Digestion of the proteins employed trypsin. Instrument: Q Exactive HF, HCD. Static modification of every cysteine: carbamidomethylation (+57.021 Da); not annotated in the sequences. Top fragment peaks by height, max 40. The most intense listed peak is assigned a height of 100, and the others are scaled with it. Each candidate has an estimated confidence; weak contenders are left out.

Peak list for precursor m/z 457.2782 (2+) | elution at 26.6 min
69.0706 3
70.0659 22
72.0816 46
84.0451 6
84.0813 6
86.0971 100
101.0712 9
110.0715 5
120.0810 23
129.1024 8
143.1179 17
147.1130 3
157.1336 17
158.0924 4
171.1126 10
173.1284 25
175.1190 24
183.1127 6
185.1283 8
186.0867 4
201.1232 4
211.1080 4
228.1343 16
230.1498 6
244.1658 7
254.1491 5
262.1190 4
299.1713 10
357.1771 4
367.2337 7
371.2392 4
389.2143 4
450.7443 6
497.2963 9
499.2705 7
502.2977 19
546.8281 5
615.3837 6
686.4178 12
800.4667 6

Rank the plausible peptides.
INAILVDR
Conf.: high, 99%

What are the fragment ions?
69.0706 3 unknown
70.0659 22 unknown
72.0816 46 imm V
84.0451 6 unknown
84.0813 6 unknown
86.0971 100 imm L/I
101.0712 9 unknown
110.0715 5 unknown
120.0810 23 unknown
129.1024 8 unknown
143.1179 17 unknown
147.1130 3 unknown
157.1336 17 internal AI-CO
158.0924 4 y1-NH3+
171.1126 10 unknown
173.1284 25 unknown
175.1190 24 y1+
183.1127 6 unknown
185.1283 8 internal AI
186.0867 4 internal NA
201.1232 4 unknown
211.1080 4 b2-NH3+
228.1343 16 b2+
230.1498 6 unknown
244.1658 7 unknown
254.1491 5 unknown
262.1190 4 unknown
299.1713 10 b3+
357.1771 4 unknown
367.2337 7 unknown
371.2392 4 unknown
389.2143 4 y3+
450.7443 6 unknown
497.2963 9 unknown
499.2705 7 unknown
502.2977 19 y4+
546.8281 5 unknown
615.3837 6 y5+
686.4178 12 y6+
800.4667 6 y7+

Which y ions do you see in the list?
y1, y3, y4, y5, y6 and y7.

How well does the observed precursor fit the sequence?
Using the theoretical m/z of 457.2769, one obtains an error of +2.8 ppm.

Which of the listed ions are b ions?
b2 and b3.

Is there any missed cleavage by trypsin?
No missed sites.